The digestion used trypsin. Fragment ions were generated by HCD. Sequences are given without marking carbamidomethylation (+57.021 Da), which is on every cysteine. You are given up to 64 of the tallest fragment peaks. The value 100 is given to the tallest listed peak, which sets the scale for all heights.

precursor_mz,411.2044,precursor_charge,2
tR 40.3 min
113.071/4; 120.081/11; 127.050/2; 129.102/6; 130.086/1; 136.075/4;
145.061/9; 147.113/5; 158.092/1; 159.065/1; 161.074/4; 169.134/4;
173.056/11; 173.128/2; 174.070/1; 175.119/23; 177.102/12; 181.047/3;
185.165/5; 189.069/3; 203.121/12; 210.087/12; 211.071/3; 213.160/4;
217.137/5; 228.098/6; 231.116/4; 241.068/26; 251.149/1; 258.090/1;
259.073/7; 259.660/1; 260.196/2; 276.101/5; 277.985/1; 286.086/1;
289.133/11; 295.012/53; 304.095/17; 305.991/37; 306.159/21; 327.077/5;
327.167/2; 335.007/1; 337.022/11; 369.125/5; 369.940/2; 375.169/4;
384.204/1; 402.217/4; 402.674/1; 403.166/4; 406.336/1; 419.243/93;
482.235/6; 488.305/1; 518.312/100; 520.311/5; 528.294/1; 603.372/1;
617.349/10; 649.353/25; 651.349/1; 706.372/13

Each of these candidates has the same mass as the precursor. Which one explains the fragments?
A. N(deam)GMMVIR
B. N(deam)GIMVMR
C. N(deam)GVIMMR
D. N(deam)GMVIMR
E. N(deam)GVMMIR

D (N(deam)GMVIMR). b and y ions matched to peaks: 7 for A, 5 for B, 5 for C, 10 for D and 6 for E.

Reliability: very high
Marked peaks: a_2 = 145.06; y_1-NH3 = 158.09; int(GM-CO) = 161.07; b_2 = 173.06; y_1 = 175.12; int(VI-CO) = 185.17; int(GM) = 189.07; int(MV-CO) = 203.12; int(VI) = 213.16; int(MV) = 231.12; y_4-NH3++ = 251.15; y_4++ = 259.66; a_3 = 276.10; b_3-H2O = 286.09; y_2-NH3 = 289.13; b_3 = 304.10; y_2 = 306.16; a_4 = 375.17; y_3-NH3 = 402.22; b_4 = 403.17; y_3 = 419.24; y_4 = 518.31; y_5 = 649.35; y_6 = 706.37